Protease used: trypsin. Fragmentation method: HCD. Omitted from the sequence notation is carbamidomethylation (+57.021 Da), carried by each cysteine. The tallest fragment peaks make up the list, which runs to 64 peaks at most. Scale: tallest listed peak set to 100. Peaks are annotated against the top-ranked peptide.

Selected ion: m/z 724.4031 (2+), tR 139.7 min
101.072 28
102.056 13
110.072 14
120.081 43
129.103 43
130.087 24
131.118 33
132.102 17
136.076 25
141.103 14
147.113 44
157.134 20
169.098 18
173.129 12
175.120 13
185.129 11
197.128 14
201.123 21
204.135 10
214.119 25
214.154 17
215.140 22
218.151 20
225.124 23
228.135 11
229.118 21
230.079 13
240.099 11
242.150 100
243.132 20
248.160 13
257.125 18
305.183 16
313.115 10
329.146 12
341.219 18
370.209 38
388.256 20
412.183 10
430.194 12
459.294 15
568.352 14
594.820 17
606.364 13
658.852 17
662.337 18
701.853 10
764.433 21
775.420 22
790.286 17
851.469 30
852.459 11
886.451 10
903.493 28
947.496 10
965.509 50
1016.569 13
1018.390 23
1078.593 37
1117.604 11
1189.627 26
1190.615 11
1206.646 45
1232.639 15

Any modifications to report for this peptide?
Nope.

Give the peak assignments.
y1+ +K (147.11) | y2+ +A (218.15) | y4+ +GL (388.26) | y5+ +A (459.29) | y6+ +F (606.36) | y8+ +GT (764.43) | y9+ +S (851.47) | y10+ +N (965.51) | y11+ +L (1078.59) | y12+ +Q (1206.65) | b2+ +IQ (242.15) | b3+ +Q (370.21) | y1-H2O+ (129.10) | y1-NH3+ (130.09) | y2-NH3+ (201.12) | y10-H2O+ (947.50) | y12-NH3+ (1189.63) | y12-H2O++ (594.82) | y13-H2O++ (658.85) | b2-NH3+ (225.12) | a2+ (214.15) | int LA-CO (157.13) | int LA (185.13) | int LN (228.14) | int QQ (257.13) | immonium Q (101.07) | immonium F (120.08)

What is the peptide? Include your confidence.
IQQLNSGTFAGLAK (confidence 99%)